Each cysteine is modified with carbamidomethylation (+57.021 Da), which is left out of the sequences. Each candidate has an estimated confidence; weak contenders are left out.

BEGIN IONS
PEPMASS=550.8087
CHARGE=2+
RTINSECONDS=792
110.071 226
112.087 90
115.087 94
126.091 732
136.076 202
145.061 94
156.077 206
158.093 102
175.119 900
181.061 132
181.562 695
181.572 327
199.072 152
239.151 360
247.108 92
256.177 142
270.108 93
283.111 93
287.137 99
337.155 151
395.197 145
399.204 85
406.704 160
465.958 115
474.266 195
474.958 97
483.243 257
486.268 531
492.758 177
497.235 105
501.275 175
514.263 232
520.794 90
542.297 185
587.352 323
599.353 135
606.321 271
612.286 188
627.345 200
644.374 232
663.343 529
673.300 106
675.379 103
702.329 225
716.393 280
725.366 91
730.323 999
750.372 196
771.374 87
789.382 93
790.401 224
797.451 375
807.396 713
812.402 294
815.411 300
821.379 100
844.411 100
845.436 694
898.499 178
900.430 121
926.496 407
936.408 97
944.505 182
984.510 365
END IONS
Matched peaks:
mz,ion
112.087,imm. R-NH3
126.091,imm. K(ac)-NH3
158.093,y1-NH3+
175.119,y1+
239.151,b2-NH3+
256.177,b2+
287.137,y2-NH3+
474.266,y3+
486.268,a4+
492.758,y7-NH3++
497.235,b4-NH3+
501.275,y7++
514.263,b4+
542.297,precursor-NH3++
587.352,y4+
599.353,a5+
627.345,b5+
716.393,y5+
797.451,b6+
845.436,y6+
898.499,a7+
926.496,b7+
984.510,y7-NH3+
Candidate: VREEIK[Acetyl]ER
Conf.: confident, 99%
Could also be: none
Chemical formula: C46H81N15O16 | Theoretical neutral mass: 1099.5986 Da | Error: +3.9 ppm | Matched intensity: 44% | Backbone bonds with an ion: 7 of 7 | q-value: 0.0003 | Organism: Saccharomyces cerevisiae | Precursor neutral mass: 1099.603 Da

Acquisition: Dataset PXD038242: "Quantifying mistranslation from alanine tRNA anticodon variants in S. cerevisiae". The material is from Saccharomyces cerevisiae. Conditions of this sample: material: cells; medium: medium lacking leucine and uracil. Protein digestion was performed with trypsin. The instrument was Orbitrap Eclipse, and the fragmentation method was HCD.